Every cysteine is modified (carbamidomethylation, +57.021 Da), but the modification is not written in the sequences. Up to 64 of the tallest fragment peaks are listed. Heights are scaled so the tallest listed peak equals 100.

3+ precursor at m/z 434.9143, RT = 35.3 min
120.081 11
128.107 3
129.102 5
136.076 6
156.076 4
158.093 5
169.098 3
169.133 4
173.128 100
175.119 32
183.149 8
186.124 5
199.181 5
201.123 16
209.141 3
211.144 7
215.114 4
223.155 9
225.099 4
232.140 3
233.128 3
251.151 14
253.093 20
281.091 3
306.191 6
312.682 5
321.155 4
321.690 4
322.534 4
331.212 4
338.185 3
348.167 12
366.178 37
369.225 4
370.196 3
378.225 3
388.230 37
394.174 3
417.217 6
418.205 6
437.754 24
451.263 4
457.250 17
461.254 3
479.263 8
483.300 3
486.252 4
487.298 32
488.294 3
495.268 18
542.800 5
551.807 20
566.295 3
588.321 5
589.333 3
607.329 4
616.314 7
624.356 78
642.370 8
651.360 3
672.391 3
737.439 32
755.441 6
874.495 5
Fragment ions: 158.093 -> y1-NH3+; 173.128 -> a2+; 175.119 -> y1+; 201.123 -> b2+; 215.114 -> y2-NH3+; 223.155 -> internal HL-CO; 225.099 -> internal DH-CO; 232.140 -> y2+; 251.151 -> internal HL; 253.093 -> internal DH; 312.682 -> y6++; 331.212 -> y3+; 366.178 -> internal LDH; 369.225 -> y7++; 388.230 -> y4+; 437.754 -> y8++; 479.263 -> internal LLDH; 487.298 -> y5+; 495.268 -> y9++; 542.800 -> y10-H2O++; 551.807 -> y10++; 566.295 -> b5+; 607.329 -> y6-NH3+; 624.356 -> y6+; 737.439 -> y7+; 874.495 -> y8+
Candidate: SLLDHLHVGVGR
How sure: near certain
Competing matches: n/a
PTMs: none
Calculated monoisotopic mass: 1301.7204 Da
Mass error: +0.5 ppm
Share of listed intensity explained: 73%
Backbone bonds with an ion: 10 of 11
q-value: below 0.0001
From protein: Metal cation symporter ZIP14 (Slc39a14, Q75N73)
Protein's organism: Mus musculus

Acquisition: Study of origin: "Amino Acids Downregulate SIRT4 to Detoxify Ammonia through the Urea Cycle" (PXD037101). The material is from Mus musculus. Experimental condition: material: liver; extract: carbamyl-lysine peptide immunoenrichment. The proteins were cleaved with trypsin. Spectra from Orbitrap Fusion Lumos, fragmentation method HCD.